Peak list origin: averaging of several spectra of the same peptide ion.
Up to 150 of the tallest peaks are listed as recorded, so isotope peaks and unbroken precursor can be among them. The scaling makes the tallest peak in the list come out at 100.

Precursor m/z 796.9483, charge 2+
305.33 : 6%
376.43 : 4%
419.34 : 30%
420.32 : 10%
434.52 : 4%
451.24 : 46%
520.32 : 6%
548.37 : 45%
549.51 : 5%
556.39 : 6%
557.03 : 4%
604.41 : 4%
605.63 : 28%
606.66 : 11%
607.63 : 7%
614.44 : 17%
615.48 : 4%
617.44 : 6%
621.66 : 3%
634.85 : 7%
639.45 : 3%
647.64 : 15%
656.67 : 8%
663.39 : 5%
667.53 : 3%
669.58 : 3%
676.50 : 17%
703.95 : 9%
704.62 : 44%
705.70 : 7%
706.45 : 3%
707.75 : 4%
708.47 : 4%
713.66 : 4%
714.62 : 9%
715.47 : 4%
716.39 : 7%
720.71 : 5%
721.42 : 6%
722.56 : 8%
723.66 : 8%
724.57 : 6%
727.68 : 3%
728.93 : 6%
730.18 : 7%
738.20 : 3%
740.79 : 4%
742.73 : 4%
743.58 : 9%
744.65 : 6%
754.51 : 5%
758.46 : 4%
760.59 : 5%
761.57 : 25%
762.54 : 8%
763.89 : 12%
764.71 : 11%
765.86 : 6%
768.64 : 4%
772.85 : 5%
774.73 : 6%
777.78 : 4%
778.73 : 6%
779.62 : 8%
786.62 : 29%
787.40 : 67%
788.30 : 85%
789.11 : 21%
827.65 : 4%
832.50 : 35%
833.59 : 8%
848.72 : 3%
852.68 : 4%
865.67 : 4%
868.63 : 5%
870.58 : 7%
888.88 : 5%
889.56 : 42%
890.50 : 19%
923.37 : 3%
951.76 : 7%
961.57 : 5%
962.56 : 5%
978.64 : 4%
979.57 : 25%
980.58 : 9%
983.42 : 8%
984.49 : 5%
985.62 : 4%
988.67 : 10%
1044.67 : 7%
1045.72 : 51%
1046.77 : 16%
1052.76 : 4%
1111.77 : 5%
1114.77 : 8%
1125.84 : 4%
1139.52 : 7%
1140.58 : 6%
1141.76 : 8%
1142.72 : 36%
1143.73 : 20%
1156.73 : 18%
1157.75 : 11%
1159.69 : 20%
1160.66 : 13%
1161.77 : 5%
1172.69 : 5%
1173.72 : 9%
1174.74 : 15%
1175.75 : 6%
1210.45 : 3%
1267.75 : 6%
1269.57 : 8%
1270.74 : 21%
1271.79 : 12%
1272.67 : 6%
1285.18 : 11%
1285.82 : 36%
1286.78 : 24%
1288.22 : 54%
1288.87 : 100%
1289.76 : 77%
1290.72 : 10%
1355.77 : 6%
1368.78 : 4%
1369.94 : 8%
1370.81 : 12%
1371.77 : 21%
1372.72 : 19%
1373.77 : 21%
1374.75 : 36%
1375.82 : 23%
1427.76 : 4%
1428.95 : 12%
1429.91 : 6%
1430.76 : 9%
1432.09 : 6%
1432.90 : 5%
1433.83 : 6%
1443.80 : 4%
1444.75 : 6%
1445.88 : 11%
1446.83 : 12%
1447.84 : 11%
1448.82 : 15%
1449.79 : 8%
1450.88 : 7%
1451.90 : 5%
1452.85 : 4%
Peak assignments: y_1 = 451.24 | y_2 = 614.44 | y_5 = 889.56 | y_6 = 988.67 | y_7 = 1045.72 | y_8 = 1174.74 | b_1 = 419.34 | b_2 = 548.37 | b_3 = 605.63 | b_4 = 704.62 | b_7 = 979.57 | b_8 = 1142.72 | y_8-H2O = 1156.73 | b_7-H2O = 961.57 | b_7-NH3 = 962.56 | a_2 = 520.32 | y_3-H2O or b_5-H2O = 743.58 | y_3 or b_5 = 761.57 | y_4 or b_6 = 832.50 | parent-H2O++ = 788.30 | b_1 M+1 = 420.32 | b_2 M+1 = 549.51 | b_3 M+1 = 606.66 | y_2 M+1 = 615.48 | b_4 M+1 = 705.70 | y_5 M+1 = 890.50 | b_7 M+1 = 980.58 | y_7 M+1 = 1046.77 | b_8 M+1 = 1143.73 | y_8-H2O M+1 = 1157.75 | y_8 M+1 = 1175.75
Possible sequences:
  (+304.21)-NEGVGAFYK(+304.21) [0.99]
Mods: an iTRAQ 8-plex tag on the N-terminus and an iTRAQ 8-plex tag on K9
Source protein: Mitochondrial dicarboxylate/tricarboxylate transporter DTC (DTC, Q9C5M0)
Residues: 59-67
Protein's organism: Arabidopsis thaliana

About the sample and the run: Organism: Arabidopsis thaliana. Fragmentation = CID. Fragment m/z values are accurate only to about 0.5.